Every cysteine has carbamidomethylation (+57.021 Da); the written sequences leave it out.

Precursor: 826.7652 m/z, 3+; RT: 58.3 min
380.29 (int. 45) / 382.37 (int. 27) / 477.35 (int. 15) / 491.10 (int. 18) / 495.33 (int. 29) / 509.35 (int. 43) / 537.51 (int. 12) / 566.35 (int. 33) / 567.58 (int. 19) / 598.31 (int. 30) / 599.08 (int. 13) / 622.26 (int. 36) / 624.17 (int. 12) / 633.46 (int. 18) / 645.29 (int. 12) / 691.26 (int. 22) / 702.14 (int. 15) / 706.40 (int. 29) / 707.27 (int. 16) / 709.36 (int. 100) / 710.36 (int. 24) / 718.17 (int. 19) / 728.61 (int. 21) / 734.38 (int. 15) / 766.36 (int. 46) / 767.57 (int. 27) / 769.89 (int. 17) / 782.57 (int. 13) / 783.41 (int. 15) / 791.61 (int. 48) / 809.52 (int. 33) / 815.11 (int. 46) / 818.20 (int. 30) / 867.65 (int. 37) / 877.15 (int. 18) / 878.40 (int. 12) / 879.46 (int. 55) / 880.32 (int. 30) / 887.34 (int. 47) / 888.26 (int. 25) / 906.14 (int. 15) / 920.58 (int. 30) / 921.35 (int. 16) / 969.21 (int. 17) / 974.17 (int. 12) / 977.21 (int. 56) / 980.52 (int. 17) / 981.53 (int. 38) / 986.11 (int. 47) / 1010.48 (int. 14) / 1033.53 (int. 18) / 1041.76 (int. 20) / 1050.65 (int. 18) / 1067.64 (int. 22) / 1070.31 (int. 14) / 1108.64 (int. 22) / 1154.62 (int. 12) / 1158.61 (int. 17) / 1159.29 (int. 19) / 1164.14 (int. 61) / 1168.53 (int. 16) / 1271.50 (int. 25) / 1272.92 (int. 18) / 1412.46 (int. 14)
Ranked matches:
  TVEEVLGHFGVNESTGLSLEQVK[Label:13C(6)] 99%
Modifications: a heavy SILAC label on K23; Calculated monoisotopic mass: 2477.2745 Da; Observed mass: 2477.274 Da; Order not fixed by the main ion series: T1-E4, V5-F9, G10-V11, N12-E13, G16-L17, Q21-K23
Fragment annotation:
380.29 → y3
509.35 → y4
622.26 → y5
706.40 → b13(2+)
709.36 → y6
734.38 → y14(2+)
879.46 → y8
880.32 → y8 M+1
980.52 → y9
1010.48 → y19(2+)
1067.64 → y10
1154.62 → b22-H2O(2+)
1168.53 → b11

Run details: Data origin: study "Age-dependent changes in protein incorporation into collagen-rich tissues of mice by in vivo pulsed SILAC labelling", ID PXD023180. Biological source: Mus musculus. Sample conditions: treatment: pulsed SILAC heavy lysine diet. Protein cleavage by trypsin. The method of fragmentation was CID. Fragment tolerance: 0.5 m/z.